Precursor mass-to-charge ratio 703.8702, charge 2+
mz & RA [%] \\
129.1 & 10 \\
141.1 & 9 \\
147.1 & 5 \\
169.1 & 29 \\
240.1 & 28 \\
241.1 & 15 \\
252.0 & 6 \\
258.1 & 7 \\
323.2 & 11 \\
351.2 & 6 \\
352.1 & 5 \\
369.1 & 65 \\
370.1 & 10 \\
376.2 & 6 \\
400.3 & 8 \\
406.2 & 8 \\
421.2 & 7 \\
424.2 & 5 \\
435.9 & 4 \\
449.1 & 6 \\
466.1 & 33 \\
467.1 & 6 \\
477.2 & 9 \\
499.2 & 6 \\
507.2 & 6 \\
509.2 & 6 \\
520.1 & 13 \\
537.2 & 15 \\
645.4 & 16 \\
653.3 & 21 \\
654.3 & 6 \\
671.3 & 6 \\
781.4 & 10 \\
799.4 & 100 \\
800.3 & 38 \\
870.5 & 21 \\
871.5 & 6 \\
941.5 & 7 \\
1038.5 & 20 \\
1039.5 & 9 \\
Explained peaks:
m/z 799.4: y8
m/z 369.1: b3
m/z 800.3: y8 13C
m/z 466.1: b4
m/z 870.5: y9
m/z 1038.5: y11
m/z 645.4: y6
m/z 537.2: b5
m/z 241.1: b2
m/z 520.1: b5-NH3 or y11++
m/z 781.4: y8-H2O
m/z 370.1: b3 13C
m/z 129.1: y1-H2O
m/z 1039.5: y11 13C
m/z 477.2: y4
m/z 400.3: y8++
m/z 258.1: y2-NH3
m/z 941.5: y10
m/z 467.1: b4 13C
m/z 509.2: a5
m/z 351.2: b3-H2O
m/z 871.5: y9 13C
m/z 376.2: y3
m/z 449.1: b4-NH3
m/z 147.1: y1
m/z 435.9: y9++
Assignment: (-17.03)-QEQPAAPGPATTKK (almost certain, 99%)
PTMs: cyclisation to pyroglutamate on the N-terminus
Formula: C61H99N17O21
Calculated monoisotopic mass: 1405.7201 Da
Precursor mass error: +4.1 ppm
Source protein: Cell cycle exit and neuronal differentiation protein 1 (Cend1, Q5FVI4)
Position in protein: 49-62
Species: Rattus norvegicus
Observed mass: 1405.726 Da
Residues the ladder does not order: Q1-E2, P7-G8, P9-A10, T12-K13

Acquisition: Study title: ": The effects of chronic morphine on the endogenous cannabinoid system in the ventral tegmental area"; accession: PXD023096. Species of origin: Rattus norvegicus. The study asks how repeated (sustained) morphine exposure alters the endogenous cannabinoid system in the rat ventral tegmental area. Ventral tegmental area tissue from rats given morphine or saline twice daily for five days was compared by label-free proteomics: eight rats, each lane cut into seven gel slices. The sample: strain: Sprague Dawley; material: ventral tegmental area tissue; extract: RIPA lysate, SDS-PAGE in-gel trypsin digest. Note that the instrument was Orbitrap Fusion Lumos. Expect fragment mass errors of up to 0.5 m/z.